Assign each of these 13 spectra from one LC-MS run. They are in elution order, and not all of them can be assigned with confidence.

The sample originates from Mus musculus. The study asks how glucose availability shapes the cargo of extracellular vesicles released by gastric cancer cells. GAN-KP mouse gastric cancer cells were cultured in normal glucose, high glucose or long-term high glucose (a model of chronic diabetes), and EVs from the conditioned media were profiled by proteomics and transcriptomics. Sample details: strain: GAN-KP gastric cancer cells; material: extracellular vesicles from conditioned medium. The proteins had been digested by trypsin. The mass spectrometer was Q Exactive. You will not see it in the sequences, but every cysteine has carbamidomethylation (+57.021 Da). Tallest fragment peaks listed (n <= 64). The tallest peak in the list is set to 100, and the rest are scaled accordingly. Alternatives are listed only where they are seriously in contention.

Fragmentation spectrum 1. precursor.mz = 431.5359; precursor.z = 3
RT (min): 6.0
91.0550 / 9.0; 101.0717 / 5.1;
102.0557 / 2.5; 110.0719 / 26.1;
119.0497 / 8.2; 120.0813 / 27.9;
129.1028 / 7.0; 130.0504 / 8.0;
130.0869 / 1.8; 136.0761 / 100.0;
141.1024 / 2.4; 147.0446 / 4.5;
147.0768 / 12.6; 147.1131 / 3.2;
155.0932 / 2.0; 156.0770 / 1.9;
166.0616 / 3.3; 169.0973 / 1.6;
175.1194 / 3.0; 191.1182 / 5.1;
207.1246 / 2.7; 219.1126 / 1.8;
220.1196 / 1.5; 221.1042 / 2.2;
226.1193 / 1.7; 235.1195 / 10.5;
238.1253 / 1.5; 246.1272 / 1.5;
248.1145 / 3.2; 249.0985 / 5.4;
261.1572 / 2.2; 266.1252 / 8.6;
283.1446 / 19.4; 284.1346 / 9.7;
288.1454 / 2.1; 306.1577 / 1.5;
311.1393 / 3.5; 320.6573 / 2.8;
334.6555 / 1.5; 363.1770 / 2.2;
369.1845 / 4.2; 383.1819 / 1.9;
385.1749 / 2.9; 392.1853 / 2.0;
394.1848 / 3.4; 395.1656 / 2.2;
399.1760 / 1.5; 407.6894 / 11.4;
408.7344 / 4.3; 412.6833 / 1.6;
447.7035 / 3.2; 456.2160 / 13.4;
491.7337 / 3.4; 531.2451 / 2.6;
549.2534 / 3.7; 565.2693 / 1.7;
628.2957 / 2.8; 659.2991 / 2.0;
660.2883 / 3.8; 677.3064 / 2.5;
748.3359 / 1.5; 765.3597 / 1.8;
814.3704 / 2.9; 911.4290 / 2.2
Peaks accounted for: {"175.12": "y1", "306.16": "y2", "363.18": "y3", "369.18": "y6(2+)", "392.19": "b7(2+)", "288.15": "y2-18", "221.10": "b2-18", "765.36": "b7-18", "383.18": "b7-18(2+)", "102.06": "E immonium", "110.07": "H immonium"}
Ranking:
- HTSTEARM[Oxidation]GMR (prob. 0.35)
Observed mass: 1291.586 Da

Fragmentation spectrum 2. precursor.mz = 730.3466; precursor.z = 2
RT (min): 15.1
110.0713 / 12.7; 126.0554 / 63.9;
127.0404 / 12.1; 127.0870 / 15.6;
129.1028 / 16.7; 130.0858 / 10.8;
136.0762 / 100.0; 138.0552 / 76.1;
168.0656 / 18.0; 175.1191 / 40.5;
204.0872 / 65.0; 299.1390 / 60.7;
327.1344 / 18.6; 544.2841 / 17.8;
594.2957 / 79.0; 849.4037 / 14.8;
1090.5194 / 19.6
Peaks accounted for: no ion series assigned
Ranking: unidentified
Observed mass: 1458.679 Da

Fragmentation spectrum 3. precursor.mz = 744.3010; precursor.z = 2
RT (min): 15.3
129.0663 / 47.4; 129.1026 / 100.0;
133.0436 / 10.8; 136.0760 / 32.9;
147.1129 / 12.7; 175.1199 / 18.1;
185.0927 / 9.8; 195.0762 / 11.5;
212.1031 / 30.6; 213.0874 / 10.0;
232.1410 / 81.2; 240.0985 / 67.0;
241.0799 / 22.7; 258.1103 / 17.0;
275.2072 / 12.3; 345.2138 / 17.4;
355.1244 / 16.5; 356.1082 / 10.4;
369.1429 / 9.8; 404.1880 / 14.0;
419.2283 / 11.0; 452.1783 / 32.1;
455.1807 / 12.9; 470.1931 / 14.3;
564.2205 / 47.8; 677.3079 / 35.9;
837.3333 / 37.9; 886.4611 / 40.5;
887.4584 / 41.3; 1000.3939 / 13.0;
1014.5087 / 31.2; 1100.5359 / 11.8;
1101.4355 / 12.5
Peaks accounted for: no ion series assigned
Ranking: no peptide assigned
Observed mass: 1486.587 Da

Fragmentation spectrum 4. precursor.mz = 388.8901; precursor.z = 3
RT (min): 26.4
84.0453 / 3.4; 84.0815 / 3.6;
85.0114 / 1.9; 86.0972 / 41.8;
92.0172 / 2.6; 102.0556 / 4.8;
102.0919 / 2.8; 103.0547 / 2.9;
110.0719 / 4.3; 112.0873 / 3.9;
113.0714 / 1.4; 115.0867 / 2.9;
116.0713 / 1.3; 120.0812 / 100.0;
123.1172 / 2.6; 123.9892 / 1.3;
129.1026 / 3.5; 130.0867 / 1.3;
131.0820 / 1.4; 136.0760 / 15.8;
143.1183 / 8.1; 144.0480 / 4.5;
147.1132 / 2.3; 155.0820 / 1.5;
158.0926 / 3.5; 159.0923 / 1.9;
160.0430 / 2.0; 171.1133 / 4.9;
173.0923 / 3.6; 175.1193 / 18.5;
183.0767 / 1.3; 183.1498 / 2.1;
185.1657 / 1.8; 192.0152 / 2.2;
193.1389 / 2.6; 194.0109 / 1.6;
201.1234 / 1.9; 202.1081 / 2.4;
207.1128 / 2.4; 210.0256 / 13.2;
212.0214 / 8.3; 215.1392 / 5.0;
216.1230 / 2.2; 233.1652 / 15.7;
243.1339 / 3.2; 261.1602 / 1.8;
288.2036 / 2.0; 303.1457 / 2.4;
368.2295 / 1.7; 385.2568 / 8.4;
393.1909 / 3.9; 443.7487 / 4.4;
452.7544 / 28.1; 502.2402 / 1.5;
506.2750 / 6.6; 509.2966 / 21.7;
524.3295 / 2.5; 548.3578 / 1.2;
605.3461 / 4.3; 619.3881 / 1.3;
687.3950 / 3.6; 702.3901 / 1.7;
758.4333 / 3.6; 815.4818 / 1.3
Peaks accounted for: {"147.11": "y1", "452.75": "y7(2+)", "509.30": "y8(2+)", "261.16": "b2", "758.43": "b6", "129.10": "y1-18", "130.09": "y1-17", "233.17": "a2", "84.05": "Q-17 immonium", "84.08": "K-17 immonium", "86.10": "L/I immonium", "112.09": "R-17 immonium", "120.08": "F immonium", "136.08": "Y immonium"}
Ranking:
- FIQRVNPYK (prob. 0.40)
Observed mass: 1163.648 Da

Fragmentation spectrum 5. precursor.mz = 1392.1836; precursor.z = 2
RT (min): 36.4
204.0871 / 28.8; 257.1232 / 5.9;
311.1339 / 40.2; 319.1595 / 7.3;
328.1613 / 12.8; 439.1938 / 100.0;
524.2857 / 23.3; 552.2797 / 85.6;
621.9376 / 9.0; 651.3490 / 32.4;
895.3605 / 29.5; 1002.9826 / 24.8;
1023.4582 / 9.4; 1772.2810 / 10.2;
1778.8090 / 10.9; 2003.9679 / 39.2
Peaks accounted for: no ion series assigned
Ranking: unidentified
Observed mass: 2782.353 Da

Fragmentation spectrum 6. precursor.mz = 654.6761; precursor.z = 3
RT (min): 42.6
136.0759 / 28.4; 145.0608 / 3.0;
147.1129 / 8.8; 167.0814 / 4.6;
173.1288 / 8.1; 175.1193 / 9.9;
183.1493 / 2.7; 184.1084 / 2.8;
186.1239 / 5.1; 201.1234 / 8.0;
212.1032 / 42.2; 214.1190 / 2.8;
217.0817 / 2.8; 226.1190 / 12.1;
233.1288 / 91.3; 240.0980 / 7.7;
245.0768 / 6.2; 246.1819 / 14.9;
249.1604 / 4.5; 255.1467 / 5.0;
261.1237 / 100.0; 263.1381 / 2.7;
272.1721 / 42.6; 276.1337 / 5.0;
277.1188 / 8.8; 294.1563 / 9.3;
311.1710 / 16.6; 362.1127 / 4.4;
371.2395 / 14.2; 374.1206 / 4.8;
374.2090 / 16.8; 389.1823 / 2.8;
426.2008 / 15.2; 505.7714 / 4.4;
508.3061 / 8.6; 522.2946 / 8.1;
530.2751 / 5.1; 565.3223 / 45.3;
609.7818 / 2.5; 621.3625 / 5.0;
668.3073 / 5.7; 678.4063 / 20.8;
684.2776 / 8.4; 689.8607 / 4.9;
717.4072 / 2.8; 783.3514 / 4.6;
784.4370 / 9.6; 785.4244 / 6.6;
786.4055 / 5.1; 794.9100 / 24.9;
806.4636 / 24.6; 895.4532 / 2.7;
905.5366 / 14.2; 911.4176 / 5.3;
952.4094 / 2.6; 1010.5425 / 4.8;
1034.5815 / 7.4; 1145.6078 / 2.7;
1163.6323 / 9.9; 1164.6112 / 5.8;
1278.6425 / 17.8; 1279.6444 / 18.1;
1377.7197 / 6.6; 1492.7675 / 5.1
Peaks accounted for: {"175.12": "y1", "272.17": "y2", "371.24": "y3", "186.12": "y3(2+)", "508.31": "y4", "565.32": "y5", "678.41": "y6", "806.46": "y7", "905.54": "y8", "1034.58": "y9", "1163.63": "y10", "1278.64": "y11", "1377.72": "y12", "794.91": "y14(2+)", "530.28": "y14(3+)", "261.12": "b2", "374.21": "b3", "255.15": "y2-17", "1145.61": "y10-18", "786.41": "y14-17(2+)", "911.42": "b8-17", "233.13": "a2", "184.11": "int(PN-28)", "212.10": "int(PN)", "214.12": "int(NV)", "217.08": "int(DE-28)", "245.08": "int(DE)", "294.16": "int(GHV)", "311.17": "int(PNV)", "374.12": "int(DEE)", "426.20": "int(PNVD)", "136.08": "Y immonium", "1279.64": "y11 13C"}
Ranking:
- PYLPNVDEEVQIGHVPR (prob. 0.90)
Modifications: none | Chemical formula: C88H136N24O27 | Calculated monoisotopic mass: 1961.0007 Da | Mass error: +3.0 ppm | Matched intensity: 78% | Observed mass: 1961.006 Da | Order not fixed by the main ion series: P1-Y2, P4-N5

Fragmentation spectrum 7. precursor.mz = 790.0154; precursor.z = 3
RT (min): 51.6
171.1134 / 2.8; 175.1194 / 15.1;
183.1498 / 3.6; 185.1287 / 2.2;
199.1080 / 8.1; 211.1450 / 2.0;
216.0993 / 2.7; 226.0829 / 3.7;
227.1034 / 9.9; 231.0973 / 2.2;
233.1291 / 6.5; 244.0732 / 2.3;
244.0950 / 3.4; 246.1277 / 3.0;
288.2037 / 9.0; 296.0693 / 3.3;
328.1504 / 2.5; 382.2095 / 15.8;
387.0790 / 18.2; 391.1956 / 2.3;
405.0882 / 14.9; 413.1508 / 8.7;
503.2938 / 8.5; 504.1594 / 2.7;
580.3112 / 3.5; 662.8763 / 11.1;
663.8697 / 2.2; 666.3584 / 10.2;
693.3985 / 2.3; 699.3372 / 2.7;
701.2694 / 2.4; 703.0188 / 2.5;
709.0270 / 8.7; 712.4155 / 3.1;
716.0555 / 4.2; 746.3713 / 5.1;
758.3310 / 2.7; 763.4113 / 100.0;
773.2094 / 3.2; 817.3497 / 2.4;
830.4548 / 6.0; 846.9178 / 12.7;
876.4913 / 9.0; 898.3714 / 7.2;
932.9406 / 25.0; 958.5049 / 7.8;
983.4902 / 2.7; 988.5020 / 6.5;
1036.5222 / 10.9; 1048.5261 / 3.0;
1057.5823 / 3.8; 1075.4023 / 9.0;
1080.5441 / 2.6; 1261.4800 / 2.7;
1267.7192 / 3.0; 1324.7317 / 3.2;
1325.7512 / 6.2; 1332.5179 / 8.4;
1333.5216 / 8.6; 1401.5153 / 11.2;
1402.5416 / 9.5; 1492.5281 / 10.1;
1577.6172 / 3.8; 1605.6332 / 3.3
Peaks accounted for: no ion series assigned
Ranking: no peptide assigned
Observed mass: 2367.024 Da

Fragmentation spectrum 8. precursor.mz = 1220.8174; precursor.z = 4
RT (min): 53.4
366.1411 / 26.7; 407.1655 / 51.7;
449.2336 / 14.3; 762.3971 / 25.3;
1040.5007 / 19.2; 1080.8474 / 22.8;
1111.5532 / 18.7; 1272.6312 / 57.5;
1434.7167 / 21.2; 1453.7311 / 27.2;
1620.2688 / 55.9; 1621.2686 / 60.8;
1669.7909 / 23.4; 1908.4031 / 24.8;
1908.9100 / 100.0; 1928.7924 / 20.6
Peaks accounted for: no ion series assigned
Ranking: no reliable match
Observed mass: 4879.240 Da

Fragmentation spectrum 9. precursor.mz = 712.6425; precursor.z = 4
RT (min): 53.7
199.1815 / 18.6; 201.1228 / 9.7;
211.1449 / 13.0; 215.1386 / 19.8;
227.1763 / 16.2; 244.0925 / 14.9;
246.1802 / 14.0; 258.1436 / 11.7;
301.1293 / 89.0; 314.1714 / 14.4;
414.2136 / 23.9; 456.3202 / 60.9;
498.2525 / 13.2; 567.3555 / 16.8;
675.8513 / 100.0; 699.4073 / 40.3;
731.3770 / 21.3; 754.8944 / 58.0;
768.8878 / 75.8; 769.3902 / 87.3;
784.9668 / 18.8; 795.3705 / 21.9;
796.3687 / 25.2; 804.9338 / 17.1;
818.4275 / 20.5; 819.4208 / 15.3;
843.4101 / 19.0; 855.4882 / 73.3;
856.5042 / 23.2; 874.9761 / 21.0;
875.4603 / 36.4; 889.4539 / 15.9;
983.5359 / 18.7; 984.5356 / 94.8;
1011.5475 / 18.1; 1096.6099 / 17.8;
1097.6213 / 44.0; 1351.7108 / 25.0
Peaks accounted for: no ion series assigned
Ranking: no confident match
Observed mass: 2846.541 Da

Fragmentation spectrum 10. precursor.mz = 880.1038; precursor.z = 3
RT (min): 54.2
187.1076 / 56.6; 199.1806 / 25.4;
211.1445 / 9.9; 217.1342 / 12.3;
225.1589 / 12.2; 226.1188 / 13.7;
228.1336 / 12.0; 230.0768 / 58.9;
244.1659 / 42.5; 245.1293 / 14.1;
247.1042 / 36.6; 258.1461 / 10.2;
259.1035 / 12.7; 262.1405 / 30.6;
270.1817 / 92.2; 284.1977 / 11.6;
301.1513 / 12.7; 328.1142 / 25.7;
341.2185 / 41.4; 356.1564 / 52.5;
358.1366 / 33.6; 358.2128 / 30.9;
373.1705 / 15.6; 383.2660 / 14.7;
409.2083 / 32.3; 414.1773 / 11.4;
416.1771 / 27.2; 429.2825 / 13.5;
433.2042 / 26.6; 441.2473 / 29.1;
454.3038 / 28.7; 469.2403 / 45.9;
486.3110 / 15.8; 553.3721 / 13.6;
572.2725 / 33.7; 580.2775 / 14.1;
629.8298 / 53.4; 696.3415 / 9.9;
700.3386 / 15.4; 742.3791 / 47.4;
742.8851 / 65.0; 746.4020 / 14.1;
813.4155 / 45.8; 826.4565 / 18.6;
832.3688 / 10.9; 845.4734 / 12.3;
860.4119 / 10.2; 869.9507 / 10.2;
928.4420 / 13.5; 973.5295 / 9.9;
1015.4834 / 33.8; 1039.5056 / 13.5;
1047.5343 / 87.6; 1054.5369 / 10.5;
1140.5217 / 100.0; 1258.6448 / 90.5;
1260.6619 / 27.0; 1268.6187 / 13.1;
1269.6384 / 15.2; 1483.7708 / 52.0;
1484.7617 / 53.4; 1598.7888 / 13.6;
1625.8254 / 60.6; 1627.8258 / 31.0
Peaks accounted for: no ion series assigned
Ranking: no reliable match
Observed mass: 2637.290 Da
A peptide near this m/z would explain some peaks: GVLIAVLDTGVDPGAPGMQVTTDGKPK (3+), giving y2 244.17, b3 270.18, b4 383.27, y4 429.28, b5 454.30, b6 553.37, y7 746.40, y8 845.47, y9 973.53, y12 1258.64, y16 1598.79

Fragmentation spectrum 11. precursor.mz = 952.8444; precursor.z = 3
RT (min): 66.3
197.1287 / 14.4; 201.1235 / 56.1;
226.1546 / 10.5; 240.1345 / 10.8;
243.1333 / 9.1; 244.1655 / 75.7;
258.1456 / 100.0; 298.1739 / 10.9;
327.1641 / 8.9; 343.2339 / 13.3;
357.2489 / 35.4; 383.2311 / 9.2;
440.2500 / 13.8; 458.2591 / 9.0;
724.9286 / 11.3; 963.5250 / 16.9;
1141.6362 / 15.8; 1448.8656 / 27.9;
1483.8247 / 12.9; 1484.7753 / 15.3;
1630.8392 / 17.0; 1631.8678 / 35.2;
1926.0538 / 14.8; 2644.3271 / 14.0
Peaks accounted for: no ion series assigned
Ranking: not identified
Observed mass: 2855.511 Da

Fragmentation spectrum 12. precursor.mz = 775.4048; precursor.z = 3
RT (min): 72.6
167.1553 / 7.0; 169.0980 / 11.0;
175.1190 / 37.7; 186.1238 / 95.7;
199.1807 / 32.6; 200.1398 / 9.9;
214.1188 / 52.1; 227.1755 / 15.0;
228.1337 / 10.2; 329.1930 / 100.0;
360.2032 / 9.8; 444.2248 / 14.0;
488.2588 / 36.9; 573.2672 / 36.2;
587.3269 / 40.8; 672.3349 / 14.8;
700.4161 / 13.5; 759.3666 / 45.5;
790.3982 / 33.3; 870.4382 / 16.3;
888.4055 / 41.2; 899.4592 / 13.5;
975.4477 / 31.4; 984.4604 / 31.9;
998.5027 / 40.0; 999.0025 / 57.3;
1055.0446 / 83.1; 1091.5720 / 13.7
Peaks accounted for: no ion series assigned
Ranking: unassigned
Observed mass: 2323.193 Da

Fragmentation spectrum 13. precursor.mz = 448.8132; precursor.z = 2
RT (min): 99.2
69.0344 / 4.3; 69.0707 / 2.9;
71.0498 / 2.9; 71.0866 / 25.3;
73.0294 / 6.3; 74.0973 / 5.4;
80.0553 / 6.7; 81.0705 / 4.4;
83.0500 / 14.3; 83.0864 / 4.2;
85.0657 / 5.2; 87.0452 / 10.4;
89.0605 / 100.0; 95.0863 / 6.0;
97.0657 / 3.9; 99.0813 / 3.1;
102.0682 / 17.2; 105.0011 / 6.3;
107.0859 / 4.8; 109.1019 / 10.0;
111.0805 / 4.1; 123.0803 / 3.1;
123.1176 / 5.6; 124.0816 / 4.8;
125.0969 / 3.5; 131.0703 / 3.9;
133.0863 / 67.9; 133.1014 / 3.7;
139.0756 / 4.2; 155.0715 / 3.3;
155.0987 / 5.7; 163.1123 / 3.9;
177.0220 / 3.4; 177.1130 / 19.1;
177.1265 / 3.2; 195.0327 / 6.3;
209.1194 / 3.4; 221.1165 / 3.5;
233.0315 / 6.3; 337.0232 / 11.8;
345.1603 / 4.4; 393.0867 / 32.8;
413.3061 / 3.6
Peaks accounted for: no ion series assigned
Ranking: not identified
Observed mass: 895.612 Da